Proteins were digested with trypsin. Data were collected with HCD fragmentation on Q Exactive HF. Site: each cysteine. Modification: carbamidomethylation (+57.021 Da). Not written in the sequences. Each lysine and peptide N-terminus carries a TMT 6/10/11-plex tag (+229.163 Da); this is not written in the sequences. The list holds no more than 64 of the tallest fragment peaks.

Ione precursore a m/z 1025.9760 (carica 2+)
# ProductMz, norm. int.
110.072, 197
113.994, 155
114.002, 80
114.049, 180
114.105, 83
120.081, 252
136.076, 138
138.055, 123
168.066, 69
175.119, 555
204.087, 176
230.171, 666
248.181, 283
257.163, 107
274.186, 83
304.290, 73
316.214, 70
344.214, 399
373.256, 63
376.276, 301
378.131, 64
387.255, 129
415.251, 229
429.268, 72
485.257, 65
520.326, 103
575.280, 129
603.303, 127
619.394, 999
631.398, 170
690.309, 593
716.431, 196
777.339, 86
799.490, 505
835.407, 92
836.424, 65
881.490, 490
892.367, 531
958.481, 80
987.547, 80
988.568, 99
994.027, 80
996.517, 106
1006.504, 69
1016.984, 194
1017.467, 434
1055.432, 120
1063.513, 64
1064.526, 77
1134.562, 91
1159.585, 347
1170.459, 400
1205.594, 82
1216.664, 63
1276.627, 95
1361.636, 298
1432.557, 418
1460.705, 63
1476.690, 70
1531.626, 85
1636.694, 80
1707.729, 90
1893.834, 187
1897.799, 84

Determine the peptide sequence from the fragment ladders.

Since the precursor at m/z 1025.9760 has charge 2+, its neutral mass is 2049.937 Da.

y ladder, starting at 19.018 for water plus a proton, read from the C-terminus:
y1 175.119: +156.101 = R
y2 274.186: +99.067 = V
y3 373.256: +99.070 = V
y4 520.326: +147.070 = F
y5 619.394: +99.068 = V
y7 881.490: +262.096 = perhaps D + F, or M + M (order unknown)
y8 996.517: +115.027 = D
y9 1159.585: +163.068 = Y
y11 1361.636: +202.051 = perhaps D + S (order unknown)
y13 1636.694: +275.058 = perhaps C(+57.02) + D (order unknown)
y14 1707.729: +71.035 = A
From the last y ion to the whole peptide (MH+): 343.22 = N with the terminal +229.16

The b series is read from the N-terminus and starts from a proton (1.007):
b1 344.214: +343.207 = N with the terminal +229.16
b2 415.251: +71.037 = A
b3 575.280: +160.029 = C(+57.02)
b4 690.309: +115.029 = D
b5 777.339: +87.030 = S
b6 892.367: +115.028 = D
b7 1055.432: +163.065 = Y
b8 1170.459: +115.027 = D
b10 1432.557: +262.098 = perhaps D + F, or M + M (order unknown)
b11 1531.626: +99.069 = V

Partial sequence: NACDSDYD{262.098}VFVVR.

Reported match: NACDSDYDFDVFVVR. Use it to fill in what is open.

FD accounts for the 262.098 gap (calc. 262.095).
Peptide mass: 2049.930 Da (calculated).

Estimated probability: 99%
Marked peaks:
y1+	175.119
y2+	274.186
y3+	373.256
y4+	520.326
y5+	619.394
y7+	881.490
y8+	996.517
y9+	1159.585
y11+	1361.636
y13+	1636.694
y14+	1707.729
b1+	344.214
b2+	415.251
b3+	575.280
b4+	690.309
b5+	777.339
b6+	892.367
b7+	1055.432
b8+	1170.459
b10+	1432.557
b11+	1531.626
y2-NH3+	257.163
a1+	316.214
a2+	387.255
precursor-NH3++	1017.467
internal DFD	378.131
imm. F	120.081
imm. Y	136.076
cleaved tag	230.171